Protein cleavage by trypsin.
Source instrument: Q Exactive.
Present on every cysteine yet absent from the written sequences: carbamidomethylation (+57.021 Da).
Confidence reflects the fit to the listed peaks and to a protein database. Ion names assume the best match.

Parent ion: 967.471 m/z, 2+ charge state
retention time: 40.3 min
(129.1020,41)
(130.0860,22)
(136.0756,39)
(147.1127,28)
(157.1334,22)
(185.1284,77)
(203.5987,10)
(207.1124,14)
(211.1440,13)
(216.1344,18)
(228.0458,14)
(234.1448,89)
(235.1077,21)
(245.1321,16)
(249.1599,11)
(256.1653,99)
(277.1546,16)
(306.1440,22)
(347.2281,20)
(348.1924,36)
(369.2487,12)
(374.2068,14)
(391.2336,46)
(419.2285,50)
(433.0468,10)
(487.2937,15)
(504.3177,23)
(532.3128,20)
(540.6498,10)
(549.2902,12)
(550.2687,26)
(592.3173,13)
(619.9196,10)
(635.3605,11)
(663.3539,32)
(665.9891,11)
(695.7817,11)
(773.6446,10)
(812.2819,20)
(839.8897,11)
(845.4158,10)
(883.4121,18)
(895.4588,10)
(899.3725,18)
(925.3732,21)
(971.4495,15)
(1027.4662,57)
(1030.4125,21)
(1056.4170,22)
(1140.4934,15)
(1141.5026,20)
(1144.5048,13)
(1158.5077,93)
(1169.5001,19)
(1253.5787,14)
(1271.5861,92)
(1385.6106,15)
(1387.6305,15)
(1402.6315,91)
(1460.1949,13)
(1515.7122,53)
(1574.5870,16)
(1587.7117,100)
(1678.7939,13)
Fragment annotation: 129.1020 y1-H2O, 130.0860 y1-NH3, 136.0756 immonium Y, 147.1127 y1, 157.1334 a2, 185.1284 b2, 207.1124 internal-AY-CO, 216.1344 y2-H2O, 234.1448 y2, 235.1077 internal-AY, 245.1321 internal-LM, 249.1599 internal-YL-CO, 256.1653 b3, 277.1546 internal-YL, 306.1440 internal-AAY, 347.2281 y3, 348.1924 internal-AYL, 391.2336 a4, 419.2285 b4, 504.3177 a5, 532.3128 b5, 635.3605 a6, 663.3539 b6, 839.8897 y15++, 883.4121 y8, 1027.4662 y10, 1140.4934 y11-H2O, 1141.5026 y11-H2O 13C, 1158.5077 y11, 1253.5787 y12-H2O, 1271.5861 y12, 1385.6106 y13-NH3, 1402.6315 y13, 1515.7122 y14, 1587.7117 b15
Suggested sequence: LAAYLMLMGSPSQSDISK plus a sodium ion in place of a proton (+21.982 Da), site not determined
Match confidence: fairly confident
Could also be: -
Observed mass: 1932.927 Da